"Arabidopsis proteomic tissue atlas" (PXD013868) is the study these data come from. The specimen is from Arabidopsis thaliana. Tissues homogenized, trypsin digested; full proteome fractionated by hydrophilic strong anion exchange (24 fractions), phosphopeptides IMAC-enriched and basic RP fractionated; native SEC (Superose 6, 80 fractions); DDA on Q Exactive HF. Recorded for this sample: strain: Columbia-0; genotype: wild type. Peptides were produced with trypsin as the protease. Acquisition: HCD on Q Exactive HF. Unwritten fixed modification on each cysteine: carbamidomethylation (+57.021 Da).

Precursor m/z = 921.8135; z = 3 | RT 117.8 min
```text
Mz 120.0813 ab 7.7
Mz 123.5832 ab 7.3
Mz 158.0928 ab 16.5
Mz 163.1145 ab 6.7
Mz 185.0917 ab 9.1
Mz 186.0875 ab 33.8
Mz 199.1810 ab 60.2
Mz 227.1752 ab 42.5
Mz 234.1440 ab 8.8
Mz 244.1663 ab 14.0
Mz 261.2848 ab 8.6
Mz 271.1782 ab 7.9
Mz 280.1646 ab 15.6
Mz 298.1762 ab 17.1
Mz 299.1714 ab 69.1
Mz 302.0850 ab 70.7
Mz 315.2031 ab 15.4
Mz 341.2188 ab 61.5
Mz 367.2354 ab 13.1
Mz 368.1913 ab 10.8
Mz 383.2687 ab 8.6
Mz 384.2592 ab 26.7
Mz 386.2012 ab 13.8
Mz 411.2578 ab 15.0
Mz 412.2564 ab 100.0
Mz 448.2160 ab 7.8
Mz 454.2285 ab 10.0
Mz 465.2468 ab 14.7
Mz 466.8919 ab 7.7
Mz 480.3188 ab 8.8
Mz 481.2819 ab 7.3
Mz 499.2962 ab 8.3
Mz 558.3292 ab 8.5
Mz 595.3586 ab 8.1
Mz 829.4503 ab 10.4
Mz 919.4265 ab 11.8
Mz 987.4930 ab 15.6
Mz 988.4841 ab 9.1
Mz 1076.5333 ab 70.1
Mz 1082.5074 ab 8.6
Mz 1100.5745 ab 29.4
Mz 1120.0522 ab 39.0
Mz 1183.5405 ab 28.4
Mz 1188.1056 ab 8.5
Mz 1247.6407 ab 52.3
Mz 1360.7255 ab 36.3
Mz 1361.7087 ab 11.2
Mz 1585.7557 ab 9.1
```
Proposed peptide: ILNAISPGLGELTSTLTYFSGHQESK
How sure: 0.90
Mods: none
Formula: C123H195N31O41
Theoretical neutral mass: 2762.4127 Da
Precursor error: +2.2 ppm
Matched intensity: 61%
Cleavages seen: 10 of 25
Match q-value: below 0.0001
Interpreted peaks:
234.1440	y2
919.4265	y8
1082.5074	y9
1183.5405	y10
1585.7557	y14
1076.5333	y20^2
1120.0522	y21^2
227.1752	b2
341.2188	b3
412.2564	b4
199.1810	a2
384.2592	a4
158.0928	NA-CO internal
185.0917	SP internal
186.0875	NA internal
280.1646	ISP-H2O internal
298.1762	ISP internal
299.1714	LNA internal
386.2012	NAIS internal
454.2285	PGLGE internal
120.0813	imm F